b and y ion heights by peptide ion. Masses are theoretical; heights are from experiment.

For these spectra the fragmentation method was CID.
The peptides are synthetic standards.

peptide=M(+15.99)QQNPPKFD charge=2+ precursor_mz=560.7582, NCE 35
1. mz[253.6341] = 1 "y4^2"
2. mz[276.1013] = 14 "b2"
3. mz[281.1132] = 27 "y2"
4. mz[302.1605] = 1 "y5^2"
5. mz[359.1819] = 1 "y6^2"
6. mz[404.1598] = 15 "b3"
7. mz[409.2082] = 8 "y3"
8. mz[420.7053] = 7 "b7^2"
9. mz[423.2112] = 2 "y7^2"
10. mz[487.2405] = 1 "y8^2"
11. mz[494.2395] = 54 "b8^2"
12. mz[506.2609] = 20 "y4"
13. mz[518.2028] = 73 "b4"
14. mz[603.3137] = 100 "y5"
15. mz[615.2555] = 9 "b5"
16. mz[712.3083] = 5 "b6"
17. mz[717.3566] = 23 "y6"
18. mz[840.4033] = 23 "b7"
19. mz[845.4152] = 4 "y7"
20. mz[973.4738] = 1 "y8"
21. mz[987.4717] = 1 "b8"

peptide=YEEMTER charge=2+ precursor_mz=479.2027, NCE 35
1. mz[175.1190] = 3 "y1"
2. mz[293.1132] = 47 "b2"
3. mz[304.1616] = 3 "y2"
4. mz[333.1498] = 1 "y5^2"
5. mz[397.6711] = 1 "y6^2"
6. mz[405.2092] = 11 "y3"
7. mz[422.1558] = 12 "b3"
8. mz[536.2497] = 17 "y4"
9. mz[553.1963] = 3 "b4"
10. mz[654.2440] = 1 "b5"
11. mz[665.2923] = 100 "y5"
12. mz[783.2866] = 2 "b6"
13. mz[794.3349] = 7 "y6"

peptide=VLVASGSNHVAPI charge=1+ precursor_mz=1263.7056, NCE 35
1. mz[536.3191] = 1 "y5"
2. mz[650.3621] = 1 "y6"
3. mz[728.3937] = 1 "b8"
4. mz[737.3940] = 1 "y7"
5. mz[794.4155] = 1 "y8"
6. mz[865.4526] = 25 "b9"
7. mz[881.4476] = 2 "y9"
8. mz[952.4847] = 3 "y10"
9. mz[964.5211] = 68 "b10"
10. mz[1035.5582] = 100 "b11"
11. mz[1051.5531] = 1 "y11"
12. mz[1132.6110] = 1 "b12"
13. mz[1164.6372] = 1 "y12"

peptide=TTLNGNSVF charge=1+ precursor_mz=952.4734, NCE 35
1. mz[265.1547] = 1 "y2"
2. mz[316.1867] = 1 "b3"
3. mz[352.1867] = 1 "y3"
4. mz[430.2296] = 7 "b4"
5. mz[466.2296] = 20 "y4"
6. mz[487.2511] = 5 "b5"
7. mz[523.2511] = 10 "y5"
8. mz[601.2940] = 17 "b6"
9. mz[637.2940] = 36 "y6"
10. mz[688.3260] = 26 "b7"
11. mz[750.3781] = 42 "y7"
12. mz[787.3945] = 100 "b8"
13. mz[851.4258] = 1 "y8"

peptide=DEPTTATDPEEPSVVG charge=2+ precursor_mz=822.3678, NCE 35
1. mz[245.0768] = 1 "b2"
2. mz[274.1761] = 1 "y3"
3. mz[342.1296] = 1 "b3"
4. mz[361.2082] = 1 "y4"
5. mz[443.1772] = 21 "b4"
6. mz[458.2609] = 44 "y5"
7. mz[544.2249] = 8 "b5"
8. mz[587.3035] = 47 "y6"
9. mz[615.2620] = 43 "b6"
10. mz[716.3098] = 63 "b7"
11. mz[716.3461] = 63 "y7"
12. mz[813.3989] = 100 "y8"
13. mz[831.3367] = 35 "b8"
14. mz[928.3894] = 82 "b9"
15. mz[928.4258] = 82 "y9"
16. mz[1029.4735] = 50 "y10"
17. mz[1057.4320] = 22 "b10"
18. mz[1100.5106] = 11 "y11"
19. mz[1186.4746] = 83 "b11"
20. mz[1201.5583] = 45 "y12"
21. mz[1283.5273] = 1 "b12"
22. mz[1302.6060] = 1 "y13"
23. mz[1370.5594] = 1 "b13"
24. mz[1399.6587] = 1 "y14"
25. mz[1469.6278] = 35 "b14"

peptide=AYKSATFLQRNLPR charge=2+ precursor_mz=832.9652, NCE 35
1. mz[272.1717] = 30 "y2"
2. mz[363.2027] = 5 "b3"
3. mz[385.1976] = 24 "b7^2"
4. mz[385.2558] = 24 "y3"
5. mz[450.2347] = 17 "b4"
6. mz[499.2987] = 58 "y4"
7. mz[521.2719] = 29 "b5"
8. mz[522.3091] = 10 "y8^2"
9. mz[572.8329] = 30 "y9^2"
10. mz[608.3515] = 35 "y10^2"
11. mz[622.3195] = 29 "b6"
12. mz[651.8675] = 41 "y11^2"
13. mz[655.3998] = 14 "y5"
14. mz[715.9150] = 62 "y12^2"
15. mz[745.9094] = 14 "b13^2"
16. mz[769.3879] = 81 "b7"
17. mz[783.4584] = 19 "y6"
18. mz[797.4467] = 47 "y13^2"
19. mz[882.4720] = 33 "b8"
20. mz[896.5425] = 24 "y7"
21. mz[1010.5306] = 13 "b9"
22. mz[1043.6108] = 20 "y8"
23. mz[1144.6586] = 8 "y9"
24. mz[1166.6317] = 47 "b10"
25. mz[1215.6957] = 7 "y10"
26. mz[1280.6746] = 47 "b11"
27. mz[1302.7277] = 8 "y11"
28. mz[1393.7587] = 100 "b12"
29. mz[1490.8114] = 34 "b13"

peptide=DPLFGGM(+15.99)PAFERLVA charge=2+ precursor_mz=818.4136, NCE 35
1. mz[302.2074] = 1 "y3"
2. mz[326.1711] = 3 "b3"
3. mz[403.2320] = 1 "y7^2"
4. mz[458.3085] = 2 "y4"
5. mz[473.2395] = 6 "b4"
6. mz[525.2761] = 1 "y9^2"
7. mz[530.2609] = 2 "b5"
8. mz[582.2975] = 1 "y11^2"
9. mz[587.2824] = 4 "b6"
10. mz[587.3511] = 4 "y5"
11. mz[655.8317] = 6 "y12^2"
12. mz[667.8135] = 8 "b12^2"
13. mz[712.3738] = 5 "y13^2"
14. mz[724.3556] = 31 "b13^2"
15. mz[734.3178] = 16 "b7"
16. mz[734.4196] = 16 "y6"
17. mz[760.9001] = 8 "y14^2"
18. mz[773.8898] = 100 "b14^2"
19. mz[805.4567] = 1 "y7"
20. mz[831.3705] = 1 "b8"
21. mz[902.4077] = 18 "b9"
22. mz[902.5094] = 18 "y8"
23. mz[1049.4761] = 4 "b10"
24. mz[1049.5448] = 4 "y9"
25. mz[1106.5663] = 2 "y10"
26. mz[1163.5878] = 13 "y11"
27. mz[1178.5187] = 2 "b11"
28. mz[1310.6561] = 4 "y12"
29. mz[1334.6198] = 1 "b12"
30. mz[1423.7402] = 1 "y13"
31. mz[1447.7039] = 1 "b13"

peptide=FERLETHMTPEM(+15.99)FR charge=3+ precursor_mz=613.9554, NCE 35
1. mz[175.1190] = 1 "y1"
2. mz[217.1133] = 1 "b3^2"
3. mz[235.1150] = 1 "y3^2"
4. mz[277.1183] = 2 "b2"
5. mz[322.1874] = 1 "y2"
6. mz[338.1767] = 1 "b5^2"
7. mz[348.1627] = 14 "y5^2"
8. mz[398.6866] = 3 "y6^2"
9. mz[433.2194] = 3 "b3"
10. mz[457.2299] = 72 "b7^2"
11. mz[464.2068] = 1 "y7^2"
12. mz[469.2228] = 6 "y3"
13. mz[522.7502] = 43 "b8^2"
14. mz[532.7363] = 6 "y8^2"
15. mz[546.3035] = 6 "b4"
16. mz[573.2740] = 100 "b9^2"
17. mz[583.2601] = 44 "y9^2"
18. mz[598.2654] = 10 "y4"
19. mz[675.3461] = 41 "b5"
20. mz[686.3217] = 6 "b11^2"
21. mz[695.3181] = 99 "y5"
22. mz[704.3234] = 2 "y11^2"
23. mz[759.8394] = 6 "b12^2"
24. mz[776.3937] = 13 "b6"
25. mz[782.3740] = 3 "y12^2"
26. mz[796.3658] = 57 "y6"
27. mz[833.3736] = 6 "b13^2"
28. mz[846.8953] = 2 "y13^2"
29. mz[913.4526] = 23 "b7"
30. mz[927.4063] = 33 "y7"
31. mz[1044.4932] = 3 "b8"
32. mz[1064.4652] = 1 "y8"
33. mz[1145.5408] = 2 "b9"
34. mz[1165.5128] = 1 "y9"

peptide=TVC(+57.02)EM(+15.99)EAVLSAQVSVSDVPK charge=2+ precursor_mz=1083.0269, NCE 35
1. mz[343.2340] = 7 "y3"
2. mz[458.2609] = 15 "y4"
3. mz[490.1966] = 5 "b4"
4. mz[545.2930] = 42 "y5"
5. mz[558.7984] = 10 "y11^2"
6. mz[615.3405] = 12 "y12^2"
7. mz[637.2320] = 11 "b5"
8. mz[644.3614] = 21 "y6"
9. mz[700.3932] = 1 "y14^2"
10. mz[731.3934] = 49 "y7"
11. mz[766.2746] = 7 "b6"
12. mz[830.4618] = 22 "y8"
13. mz[837.3117] = 12 "b7"
14. mz[838.4322] = 5 "y16^2"
15. mz[936.3801] = 56 "b8"
16. mz[958.5204] = 44 "y9"
17. mz[982.9688] = 23 "y18^2"
18. mz[1029.5575] = 68 "y10"
19. mz[1032.5031] = 20 "y19^2"
20. mz[1049.4642] = 35 "b9"
21. mz[1116.5895] = 99 "y11"
22. mz[1136.4962] = 20 "b10"
23. mz[1207.5333] = 17 "b11"
24. mz[1229.6736] = 86 "y12"
25. mz[1328.7421] = 53 "y13"
26. mz[1335.5919] = 11 "b12"
27. mz[1434.6603] = 100 "b13"
28. mz[1521.6924] = 10 "b14"
29. mz[1528.8217] = 9 "y15"
30. mz[1620.7607] = 10 "b15"
31. mz[1707.7928] = 1 "b16"
32. mz[1804.8997] = 4 "y17"
33. mz[1921.8882] = 18 "b18"

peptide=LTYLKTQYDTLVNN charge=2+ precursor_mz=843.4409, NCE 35
1. mz[247.1037] = 8 "y2"
2. mz[346.1721] = 13 "y3"
3. mz[378.2024] = 3 "b3"
4. mz[459.2562] = 15 "y4"
5. mz[491.2864] = 23 "b4"
6. mz[506.2791] = 2 "b8^2"
7. mz[560.3038] = 20 "y5"
8. mz[598.3013] = 10 "y10^2"
9. mz[614.3164] = 19 "b10^2"
10. mz[619.3813] = 19 "b5"
11. mz[670.8585] = 52 "b11^2"
12. mz[675.3308] = 32 "y6"
13. mz[720.3926] = 52 "b12^2"
14. mz[720.4291] = 52 "b6"
15. mz[736.3750] = 44 "y12^2"
16. mz[777.4141] = 68 "b13^2"
17. mz[848.4876] = 5 "b7"
18. mz[966.4527] = 8 "y8"
19. mz[1011.5510] = 47 "b8"
20. mz[1067.5004] = 17 "y9"
21. mz[1126.5779] = 28 "b9"
22. mz[1195.5953] = 17 "y10"
23. mz[1227.6256] = 25 "b10"
24. mz[1308.6794] = 4 "y11"
25. mz[1340.7096] = 61 "b11"
26. mz[1439.7781] = 100 "b12"
27. mz[1471.7427] = 3 "y12"
28. mz[1553.8210] = 1 "b13"

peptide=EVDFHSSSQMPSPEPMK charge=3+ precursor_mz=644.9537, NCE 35
1. mz[229.1183] = 1 "b2"
2. mz[278.1533] = 1 "y2"
3. mz[301.1544] = 1 "y5^2"
4. mz[344.6703] = 1 "y6^2"
5. mz[358.1559] = 1 "b6^2"
6. mz[375.2061] = 3 "y3"
7. mz[393.1967] = 51 "y7^2"
8. mz[458.7170] = 8 "y8^2"
9. mz[491.2137] = 9 "b4"
10. mz[504.2487] = 1 "y4"
11. mz[509.2173] = 9 "b9^2"
12. mz[522.7463] = 1 "y9^2"
13. mz[566.2623] = 29 "y10^2"
14. mz[574.7375] = 38 "b10^2"
15. mz[601.3014] = 11 "y5"
16. mz[609.7783] = 1 "y11^2"
17. mz[623.2639] = 3 "b11^2"
18. mz[628.2725] = 1 "b5"
19. mz[653.2943] = 1 "y12^2"
20. mz[666.7799] = 2 "b12^2"
21. mz[688.3334] = 6 "y6"
22. mz[715.3046] = 1 "b6"
23. mz[715.3063] = 1 "b13^2"
24. mz[721.8238] = 1 "y13^2"
25. mz[779.8276] = 2 "b14^2"
26. mz[785.3862] = 100 "y7"
27. mz[795.3580] = 1 "y14^2"
28. mz[802.3366] = 1 "b7"
29. mz[828.3539] = 1 "b15^2"
30. mz[852.8715] = 10 "y15^2"
31. mz[889.3687] = 1 "b8"
32. mz[893.8742] = 1 "b16^2"
33. mz[902.4056] = 1 "y16^2"
34. mz[916.4267] = 7 "y8"
35. mz[1017.4272] = 7 "b9"
36. mz[1044.4852] = 1 "y9"
37. mz[1131.5173] = 6 "y10"
38. mz[1148.4677] = 11 "b10"

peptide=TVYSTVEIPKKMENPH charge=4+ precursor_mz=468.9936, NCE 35
1. mz[156.0768] = 1 "y1"
2. mz[184.0899] = 1 "y3^2"
3. mz[201.1234] = 4 "b2"
4. mz[253.1295] = 1 "y2"
5. mz[295.1533] = 1 "y7^3"
6. mz[314.1314] = 1 "y5^2"
7. mz[327.5042] = 1 "y8^3"
8. mz[364.1867] = 1 "b3"
9. mz[365.1989] = 1 "y9^3"
10. mz[367.1725] = 1 "y3"
11. mz[378.1789] = 1 "y6^2"
12. mz[416.2396] = 1 "b11^3"
13. mz[441.2359] = 1 "y11^3"
14. mz[442.2263] = 1 "y7^2"
15. mz[451.2187] = 1 "b4"
16. mz[459.9197] = 2 "b12^3"
17. mz[474.9185] = 1 "y12^3"
18. mz[490.7527] = 1 "y8^2"
19. mz[496.2150] = 1 "y4"
20. mz[502.9339] = 1 "b13^3"
21. mz[503.9292] = 4 "y13^3"
22. mz[540.9482] = 1 "b14^3"
23. mz[547.2948] = 1 "y9^2"
24. mz[552.2664] = 5 "b5"
25. mz[558.2836] = 100 "y14^3"
26. mz[559.8082] = 1 "b10^2"
27. mz[573.2991] = 1 "b15^3"
28. mz[591.3065] = 1 "y15^3"
29. mz[611.8161] = 1 "y10^2"
30. mz[627.2555] = 1 "y5"
31. mz[651.3348] = 1 "b6"
32. mz[661.3503] = 1 "y11^2"
33. mz[689.3760] = 1 "b12^2"
34. mz[711.8741] = 3 "y12^2"
35. mz[755.3505] = 1 "y6"
36. mz[755.3901] = 1 "y13^2"
37. mz[780.3774] = 1 "b7"
38. mz[836.9218] = 1 "y14^2"
39. mz[859.4451] = 1 "b15^2"
40. mz[980.4982] = 1 "y8"

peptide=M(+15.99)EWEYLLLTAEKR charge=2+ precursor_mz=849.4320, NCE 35
1. mz[277.0853] = 5 "b2"
2. mz[303.2139] = 29 "y2"
3. mz[359.2163] = 1 "y6^2"
4. mz[432.2565] = 9 "y3"
5. mz[463.1646] = 22 "b3"
6. mz[503.2936] = 26 "y4"
7. mz[592.2072] = 19 "b4"
8. mz[604.3413] = 98 "y5"
9. mz[618.3533] = 4 "y10^2"
10. mz[711.3930] = 64 "y11^2"
11. mz[717.4254] = 100 "y6"
12. mz[755.2705] = 23 "b5"
13. mz[762.3762] = 9 "b12^2"
14. mz[830.5094] = 94 "y7"
15. mz[868.3546] = 17 "b6"
16. mz[943.5935] = 51 "y8"
17. mz[981.4387] = 34 "b7"
18. mz[1094.5227] = 27 "b8"
19. mz[1106.6569] = 52 "y9"
20. mz[1195.5704] = 12 "b9"
21. mz[1235.6995] = 38 "y10"
22. mz[1395.6500] = 12 "b11"
23. mz[1421.7787] = 18 "y11"
24. mz[1523.7450] = 4 "b12"

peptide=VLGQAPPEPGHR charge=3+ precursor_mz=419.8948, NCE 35
1. mz[175.1190] = 7 "y1"
2. mz[185.1033] = 24 "y3^2"
3. mz[213.1598] = 24 "b2"
4. mz[270.1812] = 3 "b3"
5. mz[298.1510] = 1 "y5^2"
6. mz[312.1779] = 5 "y2"
7. mz[346.6774] = 2 "y6^2"
8. mz[369.1993] = 8 "y3"
9. mz[395.2037] = 44 "y7^2"
10. mz[398.2398] = 14 "b4"
11. mz[430.7223] = 14 "y8^2"
12. mz[466.2521] = 26 "y4"
13. mz[469.2769] = 13 "b5"
14. mz[494.7516] = 2 "y9^2"
15. mz[523.2623] = 100 "y10^2"
16. mz[542.2827] = 2 "b11^2"
17. mz[566.3297] = 6 "b6"
18. mz[579.8044] = 10 "y11^2"
19. mz[595.2947] = 2 "y5"
20. mz[663.3824] = 2 "b7"
21. mz[692.3475] = 7 "y6"
22. mz[789.4002] = 4 "y7"
23. mz[792.4250] = 6 "b8"